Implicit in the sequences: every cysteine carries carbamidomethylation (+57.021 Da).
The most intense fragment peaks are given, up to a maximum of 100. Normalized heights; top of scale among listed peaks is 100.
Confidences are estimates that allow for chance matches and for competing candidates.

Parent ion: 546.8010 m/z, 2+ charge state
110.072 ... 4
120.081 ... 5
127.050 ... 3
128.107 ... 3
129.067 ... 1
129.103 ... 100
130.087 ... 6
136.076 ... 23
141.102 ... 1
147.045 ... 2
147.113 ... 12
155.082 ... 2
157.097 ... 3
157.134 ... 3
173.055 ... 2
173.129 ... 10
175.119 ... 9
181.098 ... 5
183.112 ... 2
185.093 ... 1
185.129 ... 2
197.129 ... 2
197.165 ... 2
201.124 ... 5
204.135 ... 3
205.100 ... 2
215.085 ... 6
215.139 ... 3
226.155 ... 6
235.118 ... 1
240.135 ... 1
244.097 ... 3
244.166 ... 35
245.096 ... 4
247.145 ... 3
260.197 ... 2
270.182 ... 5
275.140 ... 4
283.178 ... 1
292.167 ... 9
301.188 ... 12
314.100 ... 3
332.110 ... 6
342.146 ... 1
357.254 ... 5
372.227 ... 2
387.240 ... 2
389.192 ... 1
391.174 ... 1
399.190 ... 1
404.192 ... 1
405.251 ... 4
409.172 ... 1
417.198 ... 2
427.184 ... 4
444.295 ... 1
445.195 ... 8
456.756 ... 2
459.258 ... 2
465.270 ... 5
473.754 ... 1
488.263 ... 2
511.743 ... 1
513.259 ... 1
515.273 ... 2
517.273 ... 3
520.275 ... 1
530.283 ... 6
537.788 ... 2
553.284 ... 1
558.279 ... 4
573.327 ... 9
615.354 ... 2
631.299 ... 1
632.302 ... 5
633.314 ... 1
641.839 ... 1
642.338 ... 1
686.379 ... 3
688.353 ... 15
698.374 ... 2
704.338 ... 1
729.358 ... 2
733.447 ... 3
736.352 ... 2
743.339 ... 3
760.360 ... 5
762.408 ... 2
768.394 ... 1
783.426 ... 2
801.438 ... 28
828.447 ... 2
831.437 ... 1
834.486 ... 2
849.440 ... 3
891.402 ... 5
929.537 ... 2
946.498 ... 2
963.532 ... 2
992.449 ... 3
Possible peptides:
1. YKLN(+0.98)SELPK	almost certain, 99%
Calculated monoisotopic mass: 1091.5863 Da
Cleavages seen: 7 of 8
Protein: Laminin subunit alpha-3 (LAMA3, Q16787)
Location: 2658-2666
Observed mass: 1091.587 Da
What each peak is: 147.113 -> y1, 244.166 -> y2, 357.254 -> y3, 573.327 -> y5, 688.353 -> y6, 801.438 -> y7, 929.537 -> y8, 465.270 -> y8(2+), 292.167 -> b2, 405.251 -> b3, 520.275 -> b4, 736.352 -> b6, 849.440 -> b7, 946.498 -> b8, 473.754 -> b8(2+), 129.103 -> y1-18, 130.087 -> y1-17, 226.155 -> y2-18, 783.426 -> y7-18, 456.756 -> y8-17(2+), 275.140 -> b2-17, 387.240 -> b3-18, 314.100 -> int(N(+0.98)SE-18), 332.110 -> int(N(+0.98)SE), 445.195 -> int(LN(+0.98)SE), 136.076 -> imm Y

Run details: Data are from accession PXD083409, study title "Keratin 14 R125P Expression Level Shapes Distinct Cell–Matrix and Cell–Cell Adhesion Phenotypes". Source organism: Homo sapiens. Recorded for this sample: material: integrin adhesion complexes from keratinocytes; time: 72 h culture; extract: DTBP-crosslinked integrin adhesion complex isolation, in-gel trypsin digestion. Proteins were digested with trypsin. Run on Q Exactive HF.